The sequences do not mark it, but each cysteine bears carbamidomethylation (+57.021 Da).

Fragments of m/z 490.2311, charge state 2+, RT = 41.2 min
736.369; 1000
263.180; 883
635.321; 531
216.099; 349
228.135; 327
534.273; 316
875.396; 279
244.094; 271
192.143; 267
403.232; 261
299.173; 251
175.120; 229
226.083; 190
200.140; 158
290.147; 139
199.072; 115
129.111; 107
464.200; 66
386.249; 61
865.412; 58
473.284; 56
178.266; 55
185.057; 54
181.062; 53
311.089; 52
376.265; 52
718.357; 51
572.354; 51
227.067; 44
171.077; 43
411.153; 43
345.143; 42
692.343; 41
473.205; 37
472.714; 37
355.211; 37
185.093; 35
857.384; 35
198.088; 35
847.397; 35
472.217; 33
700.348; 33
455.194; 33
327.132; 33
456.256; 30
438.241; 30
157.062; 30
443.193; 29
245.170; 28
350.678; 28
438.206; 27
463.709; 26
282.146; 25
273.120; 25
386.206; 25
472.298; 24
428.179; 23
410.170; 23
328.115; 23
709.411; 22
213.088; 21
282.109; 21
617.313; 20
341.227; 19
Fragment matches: [(175.120, "y1 +R"), (290.147, "y2 +D"), (403.232, "y3 +I"), (534.273, "y4 +M"), (635.321, "y5 +T"), (736.369, "y6 +T"), (865.412, "y7 +E"), (244.094, "b2 +NE"), (345.143, "b3 +T"), (273.120, "y2-NH3"), (386.206, "y3-NH3"), (617.313, "y5-H2O"), (718.357, "y6-H2O"), (847.397, "y7-H2O"), (226.083, "b2-H2O"), (227.067, "b2-NH3"), (327.132, "b3-H2O"), (328.115, "b3-NH3"), (428.179, "b4-H2O"), (216.099, "a2")]
Peptide call: NETTMIDR (99%)
Modified residues: none | Chemical formula: C38H66N12O16S | Intensity explained: 50% | Bonds covered: 7 of 7 | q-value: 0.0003 | From protein: Small ribosomal subunit protein uS7 (rpsG, Q2K9M0) | Precursor neutral mass: 978.448 Da | Stretches of unproven order: none

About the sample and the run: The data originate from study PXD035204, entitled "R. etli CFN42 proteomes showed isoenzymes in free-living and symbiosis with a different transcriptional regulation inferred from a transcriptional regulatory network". Sample origin: Rhizobium etli CFN 42. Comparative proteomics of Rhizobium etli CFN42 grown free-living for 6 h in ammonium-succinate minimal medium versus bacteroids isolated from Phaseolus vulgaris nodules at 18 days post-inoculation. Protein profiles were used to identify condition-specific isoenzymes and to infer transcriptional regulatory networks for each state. Sample conditions: strain: CFN42; material: bacteroids from root nodules; setting: symbiosis with Phaseolus vulgaris; time: 18 days post-inoculation. Cleaved with trypsin. Instrument: LTQ; fragmentation: HCD.